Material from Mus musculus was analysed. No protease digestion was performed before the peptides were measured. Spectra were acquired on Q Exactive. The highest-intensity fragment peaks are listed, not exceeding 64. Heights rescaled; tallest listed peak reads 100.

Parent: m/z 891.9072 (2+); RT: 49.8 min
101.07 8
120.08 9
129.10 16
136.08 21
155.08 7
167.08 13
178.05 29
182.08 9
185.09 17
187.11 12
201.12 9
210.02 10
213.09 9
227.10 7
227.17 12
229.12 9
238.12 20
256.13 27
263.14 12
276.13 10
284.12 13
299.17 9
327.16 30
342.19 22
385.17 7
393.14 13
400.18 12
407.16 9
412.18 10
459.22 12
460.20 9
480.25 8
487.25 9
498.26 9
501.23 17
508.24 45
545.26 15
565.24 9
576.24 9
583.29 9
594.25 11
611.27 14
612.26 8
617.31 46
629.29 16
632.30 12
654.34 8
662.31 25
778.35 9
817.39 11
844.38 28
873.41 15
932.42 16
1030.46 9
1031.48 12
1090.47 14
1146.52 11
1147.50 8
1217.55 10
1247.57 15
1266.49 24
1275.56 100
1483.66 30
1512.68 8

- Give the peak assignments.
  182.08: y_1; 508.24: y_5; 342.19: b_3; 583.29: b_6; 654.34: b_7; 817.39: b_8; 932.42: b_9; 1147.50: b_12; 1275.56: b_13; 565.24: b_12-H2O(2+); 629.29: b_13-H2O(2+); 1512.68: b_16-H2O; 1247.57: a_13; 238.12: int. PSA-H2O; 256.13: int. PSA; 327.16: int. PSAA; 101.07: imm. Q; 136.08: imm. Y

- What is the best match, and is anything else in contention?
  RGQPGSAYDGTGQPSAAY
Confidence: 0.99
Lower-ranked matches: none

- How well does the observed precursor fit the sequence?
  Calculated m/z 891.9057 implies an error of +1.7 ppm.